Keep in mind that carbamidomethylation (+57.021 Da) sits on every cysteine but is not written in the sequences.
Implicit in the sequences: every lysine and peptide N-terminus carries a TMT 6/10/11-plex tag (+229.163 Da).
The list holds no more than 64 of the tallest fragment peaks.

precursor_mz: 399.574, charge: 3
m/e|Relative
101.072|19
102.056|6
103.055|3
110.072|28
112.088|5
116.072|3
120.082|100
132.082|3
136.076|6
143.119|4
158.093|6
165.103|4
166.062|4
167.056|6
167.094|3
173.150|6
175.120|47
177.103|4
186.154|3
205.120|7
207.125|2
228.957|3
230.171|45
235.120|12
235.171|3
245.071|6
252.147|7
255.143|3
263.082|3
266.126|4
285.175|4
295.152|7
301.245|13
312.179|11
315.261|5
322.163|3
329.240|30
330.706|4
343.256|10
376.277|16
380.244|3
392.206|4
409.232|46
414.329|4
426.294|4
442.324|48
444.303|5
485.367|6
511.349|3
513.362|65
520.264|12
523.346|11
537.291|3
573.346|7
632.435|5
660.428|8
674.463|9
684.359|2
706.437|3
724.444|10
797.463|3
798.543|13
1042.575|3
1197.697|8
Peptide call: VLAFQPHR
Est. probability: 99%
Theoretical neutral mass: 1195.7029 Da
Matched intensity: 72%
Cleavages seen: 7 of 7
Taxon: Cupriavidus necator
Measured neutral mass: 1195.700 Da
Labelled peaks: [(101.07, "Q immonium"), (110.07, "H immonium"), (112.09, "R-NH3 immonium"), (120.08, "F immonium"), (158.09, "y1-NH3"), (175.12, "y1"), (205.12, "y3^2"), (207.13, "internal PH-CO"), (230.17, "cleaved tag"), (235.12, "internal PH"), (295.15, "y2-NH3"), (301.25, "a1"), (312.18, "y2"), (329.24, "b1"), (392.21, "y3-NH3"), (409.23, "y3"), (414.33, "a2"), (442.32, "b2"), (485.37, "a3"), (513.36, "b3"), (520.26, "y4-NH3"), (537.29, "y4"), (632.44, "a4"), (660.43, "b4"), (684.36, "y5")]

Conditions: Material from Cupriavidus necator H16 was analysed. Sample conditions: strain: H16; material: cells. The proteins underwent trypsin digestion. Acquisition was done on Q Exactive. The peak lists were processed by MaxQuant, which moves fragments of known charge to their 1+ m/z.